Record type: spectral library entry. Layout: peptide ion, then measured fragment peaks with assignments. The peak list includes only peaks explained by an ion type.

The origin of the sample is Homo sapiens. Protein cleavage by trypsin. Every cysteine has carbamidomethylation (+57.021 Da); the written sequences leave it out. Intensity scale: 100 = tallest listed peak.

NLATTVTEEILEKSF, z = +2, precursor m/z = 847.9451
120.081	34 imm(F)
200.139	100 a2
228.134	83 b2
299.172	43 b3
381.213	31 y3
510.253	14 y4
623.332	17 y5
1095.544	20 y9
1194.629	20 y10
1295.659	15 y11
Conf.: near certain

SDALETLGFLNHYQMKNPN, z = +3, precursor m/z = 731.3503
157.133	13 internal AL-CO
175.071	7 a2
185.129	7 internal AL
187.144	4 internal TL-CO
203.066	41 b2
213.086	13 y2-NH3
215.139	5 internal TL
230.113	100 y2
243.134	6 internal LE
246.110	6 a3
274.103	80 b3
327.130	8 y3-NH3
344.158	11 y3
359.192	5 a4
369.178	6 b4-H2O
387.188	10 b4
498.220	4 b5-H2O
516.236	4 b5
603.290	4 y5
788.392	3 y13++
894.427	4 y7
1462.673	4 y12
Conf.: near certain